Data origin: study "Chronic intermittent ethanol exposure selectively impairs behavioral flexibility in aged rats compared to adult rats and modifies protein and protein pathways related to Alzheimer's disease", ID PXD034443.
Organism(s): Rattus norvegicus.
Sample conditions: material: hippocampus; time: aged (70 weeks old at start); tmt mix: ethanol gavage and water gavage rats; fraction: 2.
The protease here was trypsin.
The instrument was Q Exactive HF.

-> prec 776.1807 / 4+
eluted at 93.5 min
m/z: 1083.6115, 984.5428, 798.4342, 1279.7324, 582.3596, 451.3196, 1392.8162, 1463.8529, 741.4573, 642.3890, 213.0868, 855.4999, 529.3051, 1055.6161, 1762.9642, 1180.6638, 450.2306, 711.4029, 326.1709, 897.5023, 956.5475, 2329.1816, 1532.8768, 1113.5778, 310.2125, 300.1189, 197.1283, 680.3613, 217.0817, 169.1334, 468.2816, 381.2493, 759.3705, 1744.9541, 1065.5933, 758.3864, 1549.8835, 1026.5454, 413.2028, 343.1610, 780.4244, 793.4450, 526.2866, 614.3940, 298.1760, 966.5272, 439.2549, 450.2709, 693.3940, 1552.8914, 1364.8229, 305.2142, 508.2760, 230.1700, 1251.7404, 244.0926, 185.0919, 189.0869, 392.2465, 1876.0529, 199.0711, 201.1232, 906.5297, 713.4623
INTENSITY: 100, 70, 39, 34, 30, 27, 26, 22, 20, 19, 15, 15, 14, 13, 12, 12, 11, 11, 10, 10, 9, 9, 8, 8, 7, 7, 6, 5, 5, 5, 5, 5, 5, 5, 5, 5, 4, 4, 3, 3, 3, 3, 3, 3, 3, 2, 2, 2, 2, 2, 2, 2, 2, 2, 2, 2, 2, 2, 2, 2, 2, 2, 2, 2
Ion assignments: 451.3196: y_1 +K(tmtpro), 582.3596: y_2 +M, 711.4029: y_3 +E, 798.4342: y_4 +S, 897.5023: y_5 +V, 1026.5454: y_6 +E, 1113.5778: y_7 +S, 392.2465: b_1 +(tmtpro)-S, 529.3051: b_2 +H, 642.3890: b_3 +L, 741.4573: b_4 +V, 855.4999: b_5 +N, 984.5428: b_6 +E, 1083.6115: b_7 +V, 1180.6638: b_8 +P, 1279.7324: b_9 +V, 1392.8162: b_10 +L, 1463.8529: b_11 +A, 1762.9642: b_14 +SPD, 1876.0529: b_15 +L, 693.3940: y_3-H2O, 780.4244: y_4-H2O, 966.5272: b_6-H2O, 1065.5933: b_7-H2O, 1532.8768: b_12-H2O, 1744.9541: b_14-H2O, 614.3940: a_3, 713.4623: a_4, 956.5475: a_6, 1055.6161: a_7, 1251.7404: a_9, 1364.8229: a_10, 169.1334: int VP-CO, 185.0919: int SP, 189.0869: int SE-CO, 197.1283: int VP, 199.0711: int SE-H2O, 201.1232: int LS, 213.0868: int PD, 217.0817: int SE, 244.0926: int NE, 300.1189: int SPD, 310.2125: int PVL, 326.1709: int EVP, 343.1610: int VNE, 381.2493: int PVLA, 413.2028: int SPDL, 439.2549: int PDLL, 468.2816: int PVLAS, 526.2866: int PDLLS, 305.2142: whole tag
Best match: (tmtpro)-SHLVNEVPVLASPDLLSEVSEMK(tmtpro)
Reliability: 99%
Alternatives: -
Modified residues: a TMTpro tag on the N-terminus and a TMTpro tag on K23
Monoisotopic mass: 3100.6975 Da
Intensity explained: 92%
Bond coverage: 20 of 22
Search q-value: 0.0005